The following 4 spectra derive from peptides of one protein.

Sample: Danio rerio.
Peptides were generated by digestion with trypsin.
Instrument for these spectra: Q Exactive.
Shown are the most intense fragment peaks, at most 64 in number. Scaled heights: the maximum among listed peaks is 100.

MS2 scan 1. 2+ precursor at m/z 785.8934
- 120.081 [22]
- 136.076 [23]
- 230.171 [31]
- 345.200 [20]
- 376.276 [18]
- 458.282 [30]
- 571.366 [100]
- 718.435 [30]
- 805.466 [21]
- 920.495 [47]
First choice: [+229.1629]-DLIFSDSATELM 0.99
Fragment ions:
- 120.081 [22] F immonium
- 136.076 [23] none
- 230.171 [31] intact tag
- 345.200 [20] b1+
- 376.276 [18] none
- 458.282 [30] b2+
- 571.366 [100] b3+
- 718.435 [30] b4+
- 805.466 [21] b5+
- 920.495 [47] b6+

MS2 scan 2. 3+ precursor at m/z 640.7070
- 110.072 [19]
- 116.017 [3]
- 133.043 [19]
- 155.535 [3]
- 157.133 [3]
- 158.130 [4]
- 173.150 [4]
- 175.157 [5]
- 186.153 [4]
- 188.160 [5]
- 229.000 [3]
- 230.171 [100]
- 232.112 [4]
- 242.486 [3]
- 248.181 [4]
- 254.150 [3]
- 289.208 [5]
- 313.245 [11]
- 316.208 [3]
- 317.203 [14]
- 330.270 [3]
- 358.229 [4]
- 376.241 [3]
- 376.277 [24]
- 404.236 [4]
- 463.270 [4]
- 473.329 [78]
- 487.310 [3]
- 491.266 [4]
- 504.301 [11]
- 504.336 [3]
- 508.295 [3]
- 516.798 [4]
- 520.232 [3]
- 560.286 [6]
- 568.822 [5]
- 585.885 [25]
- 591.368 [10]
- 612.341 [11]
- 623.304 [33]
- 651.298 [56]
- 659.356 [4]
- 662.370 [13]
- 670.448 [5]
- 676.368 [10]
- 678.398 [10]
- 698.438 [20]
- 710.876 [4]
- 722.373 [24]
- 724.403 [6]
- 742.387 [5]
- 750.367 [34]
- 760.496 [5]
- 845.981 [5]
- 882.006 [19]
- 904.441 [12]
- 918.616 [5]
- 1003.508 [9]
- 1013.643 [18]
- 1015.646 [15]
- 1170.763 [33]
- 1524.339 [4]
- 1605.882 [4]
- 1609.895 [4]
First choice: [+229.1629]-SSSC[+57.0215]VPGVSK[+229.1629]PK[+229.1629] 0.99
Fragment ions:
- 110.072 [19] none
- 116.017 [3] none
- 133.043 [19] C(cam) immonium
- 155.535 [3] none
- 157.133 [3] none
- 158.130 [4] none
- 173.150 [4] none
- 175.157 [5] none
- 186.153 [4] none
- 188.160 [5] none
- 229.000 [3] none
- 230.171 [100] intact tag
- 232.112 [4] none
- 242.486 [3] none
- 248.181 [4] none
- 254.150 [3] int VPG
- 289.208 [5] a1+
- 313.245 [11] none
- 316.208 [3] none
- 317.203 [14] b1+
- 330.270 [3] none
- 358.229 [4] none
- 376.241 [3] a2+
- 376.277 [24] y1+
- 404.236 [4] b2+
- 463.270 [4] a3+
- 473.329 [78] y2+
- 487.310 [3] none
- 491.266 [4] b3+
- 504.301 [11] none
- 504.336 [3] none
- 508.295 [3] none
- 516.798 [4] none
- 520.232 [3] none
- 560.286 [6] none
- 568.822 [5] none
- 585.885 [25] y7++
- 591.368 [10] none
- 612.341 [11] none
- 623.304 [33] a4+
- 651.298 [56] b4+
- 659.356 [4] none
- 662.370 [13] none
- 670.448 [5] none
- 676.368 [10] none
- 678.398 [10] none
- 698.438 [20] int PGVSK[+229.1629]
- 710.876 [4] none
- 722.373 [24] a5+
- 724.403 [6] b10++
- 742.387 [5] none
- 750.367 [34] b5+
- 760.496 [5] none
- 845.981 [5] none
- 882.006 [19] none
- 904.441 [12] b7+
- 918.616 [5] none
- 1003.508 [9] b8+
- 1013.643 [18] none
- 1015.646 [15] none
- 1170.763 [33] y7+
- 1524.339 [4] none
- 1605.882 [4] none
- 1609.895 [4] none

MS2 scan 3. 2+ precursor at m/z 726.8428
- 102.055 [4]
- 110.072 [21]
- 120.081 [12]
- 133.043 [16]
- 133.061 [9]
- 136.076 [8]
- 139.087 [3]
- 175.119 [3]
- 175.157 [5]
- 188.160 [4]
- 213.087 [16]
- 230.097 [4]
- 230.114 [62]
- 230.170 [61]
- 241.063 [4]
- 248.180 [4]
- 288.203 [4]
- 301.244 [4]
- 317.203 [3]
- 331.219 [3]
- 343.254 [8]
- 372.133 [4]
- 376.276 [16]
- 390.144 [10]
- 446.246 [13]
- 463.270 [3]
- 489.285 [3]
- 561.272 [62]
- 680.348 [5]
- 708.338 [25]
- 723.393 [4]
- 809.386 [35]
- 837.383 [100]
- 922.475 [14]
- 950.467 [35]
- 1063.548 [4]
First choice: [+229.1629]-SEDFELIC[+57.0215]PN 0.99
Fragment ions:
- 102.055 [4] E immonium
- 110.072 [21] none
- 120.081 [12] F immonium
- 133.043 [16] C(cam) immonium
- 133.061 [9] y1+
- 136.076 [8] none
- 139.087 [3] none
- 175.119 [3] none
- 175.157 [5] none
- 188.160 [4] none
- 213.087 [16] y2-NH3+
- 230.097 [4] none
- 230.114 [62] y2+
- 230.170 [61] intact tag
- 241.063 [4] none
- 248.180 [4] none
- 288.203 [4] none
- 301.244 [4] none
- 317.203 [3] b1+
- 331.219 [3] none
- 343.254 [8] none
- 372.133 [4] y3-H2O+
- 376.276 [16] none
- 390.144 [10] y3+
- 446.246 [13] b2+
- 463.270 [3] none
- 489.285 [3] none
- 561.272 [62] b3+
- 680.348 [5] a4+
- 708.338 [25] b4+
- 723.393 [4] none
- 809.386 [35] a5+
- 837.383 [100] b5+
- 922.475 [14] a6+
- 950.467 [35] b6+
- 1063.548 [4] b7+

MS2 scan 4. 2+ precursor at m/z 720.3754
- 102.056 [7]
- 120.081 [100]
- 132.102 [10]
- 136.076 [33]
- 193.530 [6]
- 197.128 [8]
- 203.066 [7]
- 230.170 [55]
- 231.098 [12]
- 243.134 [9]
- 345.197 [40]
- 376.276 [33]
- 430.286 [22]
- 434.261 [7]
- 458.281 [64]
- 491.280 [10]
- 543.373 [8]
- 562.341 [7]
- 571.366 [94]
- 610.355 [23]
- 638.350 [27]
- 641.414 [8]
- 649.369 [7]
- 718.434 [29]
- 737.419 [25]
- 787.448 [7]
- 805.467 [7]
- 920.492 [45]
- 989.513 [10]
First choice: [+229.1629]-DLIFSDSATEL 0.99
Fragment ions:
- 102.056 [7] E immonium
- 120.081 [100] F immonium
- 132.102 [10] y1+
- 136.076 [33] none
- 193.530 [6] none
- 197.128 [8] none
- 203.066 [7] int SD
- 230.170 [55] intact tag
- 231.098 [12] int TE
- 243.134 [9] y2-H2O+
- 345.197 [40] b1+
- 376.276 [33] none
- 430.286 [22] a2+
- 434.261 [7] none
- 458.281 [64] b2+
- 491.280 [10] none
- 543.373 [8] a3+
- 562.341 [7] none
- 571.366 [94] b3+
- 610.355 [23] none
- 638.350 [27] none
- 641.414 [8] none
- 649.369 [7] none
- 718.434 [29] b4+
- 737.419 [25] none
- 787.448 [7] b5-H2O+
- 805.467 [7] b5+
- 920.492 [45] b6+
- 989.513 [10] b7-H2O+

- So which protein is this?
  Serotransferrin (tfa, B8JL43).

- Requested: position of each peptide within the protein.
  SSSCVPGVSKPK (165-176), DLIFSDSATEL (290-300), DLIFSDSATELM (290-301), SEDFELICPN (554-563).

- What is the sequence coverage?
  They cover 5% of the protein, 34 of its 673 residues.